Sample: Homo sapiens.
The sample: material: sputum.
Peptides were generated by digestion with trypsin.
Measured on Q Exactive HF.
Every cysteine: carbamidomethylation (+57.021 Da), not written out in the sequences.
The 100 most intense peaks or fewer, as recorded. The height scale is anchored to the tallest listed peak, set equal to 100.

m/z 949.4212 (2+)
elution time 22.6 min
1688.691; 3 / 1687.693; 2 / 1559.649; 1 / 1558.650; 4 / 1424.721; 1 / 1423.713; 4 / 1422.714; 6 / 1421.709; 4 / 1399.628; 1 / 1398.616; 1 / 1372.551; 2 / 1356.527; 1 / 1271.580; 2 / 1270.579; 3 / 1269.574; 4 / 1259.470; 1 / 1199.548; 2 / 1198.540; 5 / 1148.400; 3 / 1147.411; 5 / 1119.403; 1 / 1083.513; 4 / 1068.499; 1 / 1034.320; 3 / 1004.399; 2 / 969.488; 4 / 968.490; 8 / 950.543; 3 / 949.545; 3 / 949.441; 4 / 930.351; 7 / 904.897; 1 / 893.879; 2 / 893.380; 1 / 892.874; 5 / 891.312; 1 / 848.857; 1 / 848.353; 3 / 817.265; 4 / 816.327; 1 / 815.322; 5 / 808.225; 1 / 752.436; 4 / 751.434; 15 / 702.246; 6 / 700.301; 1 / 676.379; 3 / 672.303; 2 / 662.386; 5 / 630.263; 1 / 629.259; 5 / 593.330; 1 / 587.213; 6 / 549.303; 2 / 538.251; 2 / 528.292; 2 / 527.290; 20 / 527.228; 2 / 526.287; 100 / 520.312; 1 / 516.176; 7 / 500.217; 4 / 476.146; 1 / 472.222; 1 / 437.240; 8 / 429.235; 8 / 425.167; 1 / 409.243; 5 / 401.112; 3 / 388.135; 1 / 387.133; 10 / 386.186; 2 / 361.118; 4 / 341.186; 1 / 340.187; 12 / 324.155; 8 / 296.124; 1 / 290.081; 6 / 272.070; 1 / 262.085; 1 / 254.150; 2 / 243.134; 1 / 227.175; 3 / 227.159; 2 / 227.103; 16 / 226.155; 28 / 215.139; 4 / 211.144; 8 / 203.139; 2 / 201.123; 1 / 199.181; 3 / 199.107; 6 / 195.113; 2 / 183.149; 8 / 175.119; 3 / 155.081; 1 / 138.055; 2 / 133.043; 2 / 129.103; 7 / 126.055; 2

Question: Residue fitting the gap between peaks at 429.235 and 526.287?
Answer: That is a gap of 97.052, so it matches proline (P) (residue mass 97.053).

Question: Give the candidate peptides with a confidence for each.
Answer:
* LPECEADDGCPKPPEIA: 99%

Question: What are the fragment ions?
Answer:
133.043 immonium C(cam)
183.149 a2+
195.113 int(PP)
199.107 int(PE-CO)
203.139 y2+
211.144 b2+
215.139 int(EI-CO)
226.155 int(PK)
227.103 int(PE)
227.159 int(PK) M+1
243.134 int(EI)
262.085 int(EC-CO)
272.070 int(EC-H2O)
290.081 int(EC)
324.155 int(PPE)
340.187 b3+
361.118 int(CEA)
386.186 int(CPK)
387.133 int(PEC)
388.135 int(PEC) M+1
429.235 y4+
437.240 int(PPEI)
472.222 a4+
476.146 int(CEAD)
500.217 b4+
516.176 int(PECE)
526.287 y5+
527.290 y5+ M+1
528.292 y5+ M+2
549.303 int(PKPPE)
587.213 int(PECEA)
629.259 b5+
630.263 b5+ M+1
662.386 int(PKPPEI)
672.303 a6+
700.301 b6+
751.434 y7+
752.436 y7+ M+1
815.322 b7+
816.327 b7+ M+1
848.353 b15++
848.857 b15++ M+1
892.874 y16++
893.380 y16++ M+1
893.879 y16++ M+2
904.897 b16++
930.351 b8+
968.490 y9+
969.488 y9+ M+1
1083.513 y10+
1119.403 a10+
1147.411 b10+
1198.540 y11+
1199.548 y11+ M+1
1269.574 y12+
1270.579 y12+ M+1
1271.580 y12+ M+2
1372.551 b12+
1398.616 y13+
1399.628 y13+ M+1
1558.650 y14+
1559.649 y14+ M+1
1687.693 y15+
1688.691 y15+ M+1

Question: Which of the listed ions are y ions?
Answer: y2, y4, y5, y7, y9, y10, y11, y12, y13, y14, y15 and y16.

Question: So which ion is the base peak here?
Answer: Assignment for m/z 526.287: y5+, i.e. the last 5 residues (PPEIA), charge 1+.

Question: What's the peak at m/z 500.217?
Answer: Peak at m/z 500.217, assigned b4+: the first 4 residues (LPEC), charge 1+.

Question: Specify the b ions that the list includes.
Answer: b2, b3, b4, b5, b6, b7, b8, b10, b12, b15 and b16.